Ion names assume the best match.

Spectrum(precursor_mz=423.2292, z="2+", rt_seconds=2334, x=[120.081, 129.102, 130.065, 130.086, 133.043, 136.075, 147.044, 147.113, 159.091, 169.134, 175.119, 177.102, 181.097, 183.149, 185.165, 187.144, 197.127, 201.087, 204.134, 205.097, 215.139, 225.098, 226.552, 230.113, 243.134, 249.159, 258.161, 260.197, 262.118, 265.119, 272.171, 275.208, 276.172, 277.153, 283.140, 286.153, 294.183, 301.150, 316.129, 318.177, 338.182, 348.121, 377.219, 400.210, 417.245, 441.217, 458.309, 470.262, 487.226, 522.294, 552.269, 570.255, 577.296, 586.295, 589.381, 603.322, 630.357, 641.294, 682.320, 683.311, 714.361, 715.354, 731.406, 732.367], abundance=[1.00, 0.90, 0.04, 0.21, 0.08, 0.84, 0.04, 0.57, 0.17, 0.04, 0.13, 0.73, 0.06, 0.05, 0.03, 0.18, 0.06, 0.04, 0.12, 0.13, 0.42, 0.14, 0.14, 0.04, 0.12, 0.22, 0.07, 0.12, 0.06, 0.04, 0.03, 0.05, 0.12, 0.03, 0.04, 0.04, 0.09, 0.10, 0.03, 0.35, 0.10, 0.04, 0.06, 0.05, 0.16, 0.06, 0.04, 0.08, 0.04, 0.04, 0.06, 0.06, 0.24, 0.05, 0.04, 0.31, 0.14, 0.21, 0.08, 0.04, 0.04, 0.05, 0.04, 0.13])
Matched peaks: 147.113 [y(1) +K], 204.134 [y(2) +G], 318.177 [y(3) +N], 417.245 [y(4) +V], 603.322 [y(5) +W], 732.367 [y(6) +E], 243.134 [b(2) +LE], 129.102 [y(1)-H2O], 130.086 [y(1)-NH3], 301.150 [y(3)-NH3], 586.295 [y(5)-NH3], 714.361 [y(6)-H2O], 682.320 [b(6)-NH3], 215.139 [a(2)], 159.091 [Imm-W]
Shortlist:
1. LEWVNGK (0.99)
Calculated monoisotopic mass: 844.4443 Da; Precursor error: -0.5 ppm; Matched intensity: 38%; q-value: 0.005; From protein: Glutamate--tRNA ligase (gltX, H9UC47); Protein positions: 293-299; Species: Fervidobacterium pennivorans; Neutral mass: 844.444 Da; Stretches of unproven order: none

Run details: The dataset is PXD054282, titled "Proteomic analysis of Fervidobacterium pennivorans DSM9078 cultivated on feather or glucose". Species sampled: Fervidobacterium pennivorans DSM 9078. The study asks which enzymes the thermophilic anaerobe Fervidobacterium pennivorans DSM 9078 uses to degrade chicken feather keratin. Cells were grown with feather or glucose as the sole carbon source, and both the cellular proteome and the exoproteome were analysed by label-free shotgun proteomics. Proteins were extracted by bead-beating, briefly run into SDS-PAGE as a single band, alkylated and digested with trypsin. Peptides were analysed on an Orbitrap Exploris 480 in data-dependent mode and quantified by spectral counting. Conditions of this sample: strain: DSM 9078; genome: CP003260. The proteins were cleaved with trypsin. MS instrument: Orbitrap Exploris 480.